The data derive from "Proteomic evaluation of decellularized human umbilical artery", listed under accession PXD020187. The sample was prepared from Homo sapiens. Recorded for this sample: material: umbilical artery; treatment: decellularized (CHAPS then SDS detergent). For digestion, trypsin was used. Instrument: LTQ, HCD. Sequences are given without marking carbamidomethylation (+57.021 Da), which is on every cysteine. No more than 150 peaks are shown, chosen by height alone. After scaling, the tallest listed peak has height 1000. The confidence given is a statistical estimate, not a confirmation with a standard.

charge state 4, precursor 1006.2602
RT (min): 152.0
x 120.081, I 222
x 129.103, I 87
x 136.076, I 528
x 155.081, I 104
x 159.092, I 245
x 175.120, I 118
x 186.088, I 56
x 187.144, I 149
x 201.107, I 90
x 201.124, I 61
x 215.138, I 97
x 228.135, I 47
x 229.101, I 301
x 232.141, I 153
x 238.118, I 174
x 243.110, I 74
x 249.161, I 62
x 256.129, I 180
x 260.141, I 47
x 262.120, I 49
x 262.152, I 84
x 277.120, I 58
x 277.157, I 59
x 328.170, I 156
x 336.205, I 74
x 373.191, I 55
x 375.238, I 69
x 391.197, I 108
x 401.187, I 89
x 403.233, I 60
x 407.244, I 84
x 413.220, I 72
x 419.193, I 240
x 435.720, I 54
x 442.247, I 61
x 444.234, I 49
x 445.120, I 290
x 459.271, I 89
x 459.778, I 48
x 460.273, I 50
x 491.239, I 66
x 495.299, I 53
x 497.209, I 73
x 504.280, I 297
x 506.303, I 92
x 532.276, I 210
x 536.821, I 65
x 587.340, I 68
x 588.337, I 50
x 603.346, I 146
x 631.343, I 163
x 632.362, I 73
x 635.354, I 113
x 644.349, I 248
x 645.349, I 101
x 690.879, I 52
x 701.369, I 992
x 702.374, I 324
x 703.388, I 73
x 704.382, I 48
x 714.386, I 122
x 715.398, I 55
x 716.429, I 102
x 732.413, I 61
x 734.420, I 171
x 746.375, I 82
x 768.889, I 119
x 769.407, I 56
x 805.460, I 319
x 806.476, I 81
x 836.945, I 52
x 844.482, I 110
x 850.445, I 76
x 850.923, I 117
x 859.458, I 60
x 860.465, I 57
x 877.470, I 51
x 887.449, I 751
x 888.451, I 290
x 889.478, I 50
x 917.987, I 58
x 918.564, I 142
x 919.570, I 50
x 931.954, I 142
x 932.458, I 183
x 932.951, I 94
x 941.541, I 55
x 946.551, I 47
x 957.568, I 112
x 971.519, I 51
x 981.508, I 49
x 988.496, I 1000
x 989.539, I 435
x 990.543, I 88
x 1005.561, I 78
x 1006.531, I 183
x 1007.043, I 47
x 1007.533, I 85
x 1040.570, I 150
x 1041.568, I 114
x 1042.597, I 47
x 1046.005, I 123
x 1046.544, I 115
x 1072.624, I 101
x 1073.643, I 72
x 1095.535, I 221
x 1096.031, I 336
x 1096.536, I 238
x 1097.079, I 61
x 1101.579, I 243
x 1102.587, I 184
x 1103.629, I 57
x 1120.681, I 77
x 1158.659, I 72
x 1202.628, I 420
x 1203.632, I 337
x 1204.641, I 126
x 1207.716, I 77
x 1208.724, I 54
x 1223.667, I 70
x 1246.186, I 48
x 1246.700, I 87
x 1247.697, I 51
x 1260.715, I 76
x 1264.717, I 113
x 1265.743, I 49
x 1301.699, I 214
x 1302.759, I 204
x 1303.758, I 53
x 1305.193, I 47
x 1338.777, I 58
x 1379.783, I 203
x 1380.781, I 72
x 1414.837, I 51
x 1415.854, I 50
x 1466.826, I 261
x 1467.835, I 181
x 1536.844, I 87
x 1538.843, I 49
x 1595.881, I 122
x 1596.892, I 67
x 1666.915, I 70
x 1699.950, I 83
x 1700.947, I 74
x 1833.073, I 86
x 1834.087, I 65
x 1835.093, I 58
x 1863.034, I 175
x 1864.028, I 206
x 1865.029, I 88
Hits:
#1 VKQKDLGDGVYGFEYYPMVPGTYIVTITWGGQNIGR (near certain)
PTMs: none
Chemical formula: C186H277N45O53S
Precursor mass error: +0.8 ppm
Backbone bonds with an ion: 15 of 35
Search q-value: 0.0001
Order not shown by the fragments: V1-V10, Y11-E14, P17-M18, P20-I24, G31-Q32, N33-I34
Peak assignments: imm F = 120.081, imm Y = 136.076, PG internal = 155.081, imm W = 159.092, y1 = 175.120, GQ internal = 186.088, TI-CO internal = 187.144, PM-CO internal = 201.107, VT internal = 201.124, TI internal = 215.138, NI internal = 228.135, PM internal = 229.101, y2 = 232.141, PGT-H2O internal = 238.118, QN internal = 243.110, YI-CO internal = 249.161, PGT internal = 256.129, FE internal = 277.120, YI internal = 277.157, PMV internal = 328.170, GQNI internal = 413.220, PGTY internal = 419.193, y8-NH3^2 = 435.720, y4-NH3 = 442.247, y8^2 = 444.234, y4 = 459.271, y4+i = 460.273, YPMV internal = 491.239, YGFE internal = 497.209, PGTYI internal = 532.276, PGTYIV internal = 631.343, y6 = 644.349, y6+i = 645.349, y7 = 701.369, y7+i = 702.374, y7+2i = 703.388, y7+3i = 704.382, b14^2 = 768.889, y16-H2O^2 = 859.458, y8 = 887.449, y8+i = 888.451, b16^2 = 931.954, b16^2+i = 932.458, b16^2+2i = 932.951, y9 = 988.496, b10 = 1040.570, b10+i = 1041.568, b18^2 = 1046.005, b19^2 = 1095.535, b19^2+i = 1096.031, b19^2+2i = 1096.536, y10 = 1101.579, y10+i = 1102.587, y11 = 1202.628, y11+i = 1203.632, y11+2i = 1204.641, y12 = 1301.699